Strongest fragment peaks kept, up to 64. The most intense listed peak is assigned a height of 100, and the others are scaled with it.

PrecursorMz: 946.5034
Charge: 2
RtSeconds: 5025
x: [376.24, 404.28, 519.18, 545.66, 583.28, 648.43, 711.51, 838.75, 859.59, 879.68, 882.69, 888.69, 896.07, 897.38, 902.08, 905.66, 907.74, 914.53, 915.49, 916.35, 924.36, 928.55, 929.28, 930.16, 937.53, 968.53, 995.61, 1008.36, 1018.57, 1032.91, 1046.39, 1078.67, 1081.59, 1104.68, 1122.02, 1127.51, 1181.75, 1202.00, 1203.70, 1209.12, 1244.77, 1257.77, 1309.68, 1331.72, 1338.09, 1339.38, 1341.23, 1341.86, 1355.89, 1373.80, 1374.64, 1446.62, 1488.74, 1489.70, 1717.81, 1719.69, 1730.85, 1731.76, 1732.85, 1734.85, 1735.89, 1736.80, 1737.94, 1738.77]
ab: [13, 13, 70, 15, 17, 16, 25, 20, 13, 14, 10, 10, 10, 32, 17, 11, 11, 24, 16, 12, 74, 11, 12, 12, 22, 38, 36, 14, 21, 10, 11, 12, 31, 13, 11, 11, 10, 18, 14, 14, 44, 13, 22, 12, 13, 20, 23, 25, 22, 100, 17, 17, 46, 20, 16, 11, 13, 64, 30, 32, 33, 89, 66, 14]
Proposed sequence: [+304.2071]-VDEYLAWQHTGLR
Estimated confidence: confident, 99%
PTMs: a TMTpro tag on the N-terminus | Calculated mass: 1890.9913 Da | Precursor error: +0.5 ppm | Bonds covered: 10 of 12 | Protein: Glutathione S-transferase theta-1 (Gstt1, Q64471) | Protein's organism: Mus musculus | Order not fixed by the main ion series: T10-L12
Annotated peaks:
a1	376.24
b1	404.28
b2	519.18
y5	583.28
b3	648.43
y6	711.51
b12^2+	859.59
y7	897.38
b5	924.36
prec-18^2+	937.53
y8	968.53
b6	995.61
y9	1081.59
b7	1181.75
y10	1244.77
b8	1309.68
y11	1373.80
y11 M+1	1374.64
b9	1446.62
y12	1488.74
y12 M+1	1489.70
b12	1717.81

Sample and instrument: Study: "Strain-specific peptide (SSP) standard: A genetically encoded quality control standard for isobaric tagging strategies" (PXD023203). Biological source: Mus musculus. Protease: trypsin. Precursors were fragmented using CID; instrument: Orbitrap Eclipse. Low-resolution MS/MS; allow 0.5 m/z on fragment masses.